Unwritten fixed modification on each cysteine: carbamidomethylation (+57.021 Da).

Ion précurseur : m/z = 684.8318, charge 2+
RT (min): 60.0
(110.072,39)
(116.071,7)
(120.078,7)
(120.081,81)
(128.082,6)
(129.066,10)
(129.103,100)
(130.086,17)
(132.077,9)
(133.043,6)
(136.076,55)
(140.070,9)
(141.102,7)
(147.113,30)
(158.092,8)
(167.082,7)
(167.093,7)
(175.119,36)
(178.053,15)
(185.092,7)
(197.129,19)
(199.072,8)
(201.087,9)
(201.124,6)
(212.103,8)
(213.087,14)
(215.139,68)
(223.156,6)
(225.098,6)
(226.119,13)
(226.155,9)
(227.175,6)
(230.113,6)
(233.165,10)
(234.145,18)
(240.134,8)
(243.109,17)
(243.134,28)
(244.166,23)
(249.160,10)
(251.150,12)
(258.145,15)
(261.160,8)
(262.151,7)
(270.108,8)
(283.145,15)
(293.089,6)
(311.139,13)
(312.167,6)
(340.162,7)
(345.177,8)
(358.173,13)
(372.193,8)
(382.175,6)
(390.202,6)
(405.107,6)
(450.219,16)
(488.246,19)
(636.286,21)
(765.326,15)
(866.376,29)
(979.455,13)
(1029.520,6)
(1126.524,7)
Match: EIFLTEGESESK
Est. probability: 0.99
Next best: n/a
Mods: none | Precursor error: +2.5 ppm | Bond coverage: 8 of 11 | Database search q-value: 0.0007 | Protein: Sperm-associated antigen 17 (Spag17, Q5S003) | Taxon: Mus musculus
Marked peaks:
120.08 immonium F
129.10 y1-H2O
130.09 y1-NH3
147.11 y1
215.14 a2
234.15 y2
243.13 b2
345.18 y3-H2O
372.19 b3-H2O
390.20 b3
450.22 y4
636.29 y6
765.33 y7
866.38 y8
979.46 y9
1126.52 y10

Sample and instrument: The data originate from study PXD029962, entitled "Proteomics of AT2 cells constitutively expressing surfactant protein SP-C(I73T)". The sample derives from Mus musculus. Proteomic comparison of isolated lung alveolar type 2 cells from postnatal day 21 mice. Mice carry the surfactant protein C I73T knock-in mutation, with or without AT2-specific Emc3 deletion, and are compared with controls. The aim is to see how Emc3 loss changes the proteome altered by the mutation. Proteolysis was carried out with trypsin. Data were collected with HCD fragmentation on Q Exactive HF.